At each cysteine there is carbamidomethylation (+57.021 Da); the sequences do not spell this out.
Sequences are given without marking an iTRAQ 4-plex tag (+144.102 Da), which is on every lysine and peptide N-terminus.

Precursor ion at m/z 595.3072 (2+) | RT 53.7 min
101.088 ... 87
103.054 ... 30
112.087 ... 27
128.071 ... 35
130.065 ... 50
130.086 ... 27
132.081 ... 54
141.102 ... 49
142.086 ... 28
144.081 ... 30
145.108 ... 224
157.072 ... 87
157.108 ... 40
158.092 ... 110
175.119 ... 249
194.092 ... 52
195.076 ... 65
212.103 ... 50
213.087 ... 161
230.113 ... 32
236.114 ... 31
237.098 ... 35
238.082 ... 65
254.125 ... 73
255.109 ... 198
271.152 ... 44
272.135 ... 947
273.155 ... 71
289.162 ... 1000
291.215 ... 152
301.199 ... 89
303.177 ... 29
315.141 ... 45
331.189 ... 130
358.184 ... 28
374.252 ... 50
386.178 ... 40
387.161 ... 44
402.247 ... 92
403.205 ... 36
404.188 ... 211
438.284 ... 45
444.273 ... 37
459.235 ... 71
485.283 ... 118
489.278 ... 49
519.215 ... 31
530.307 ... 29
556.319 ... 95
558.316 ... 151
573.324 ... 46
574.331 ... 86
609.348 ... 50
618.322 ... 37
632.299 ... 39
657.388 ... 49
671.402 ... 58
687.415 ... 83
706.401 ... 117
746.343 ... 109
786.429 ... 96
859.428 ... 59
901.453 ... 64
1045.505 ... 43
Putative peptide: WINLDN[Deamidated]NR (prob. 99%)
Calculated mass: 1188.6009 Da; Mass error: -0.9 ppm; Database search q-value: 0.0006; Protein: Prolargin (PRELP, P51888); Protein positions: 130-137; Measured neutral mass: 1188.600 Da
Interpreted peaks: {"imm. R-NH3": 112.09, "whole tag": 145.11, "y1-H2O": 157.11, "y1-NH3": 158.09, "y1": 175.12, "y2-H2O": 271.15, "y2-NH3": 272.14, "y2": 289.16, "b1": 331.19, "y3-H2O": 386.18, "y3-NH3": 387.16, "y3": 404.19, "b2": 444.27, "y4": 519.22, "b3": 558.32, "y5": 632.30, "b4": 671.40, "y6": 746.34, "b5": 786.43, "y7": 859.43, "b6": 901.45}

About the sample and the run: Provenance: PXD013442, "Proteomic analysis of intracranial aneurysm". Sample origin: Homo sapiens. The study examines the proteomic basis of intracranial aneurysm formation, rupture and subsequent cerebral vasospasm. Pooled brain vessel tissue and serum from three patient subgroups with intracranial aneurysm and a control group without cerebrovascular disorder were compared by iTRAQ labelling, with each run holding all four groups. enzyme=trypsin. The spectra come from LTQ Orbitrap, and fragmentation was by HCD.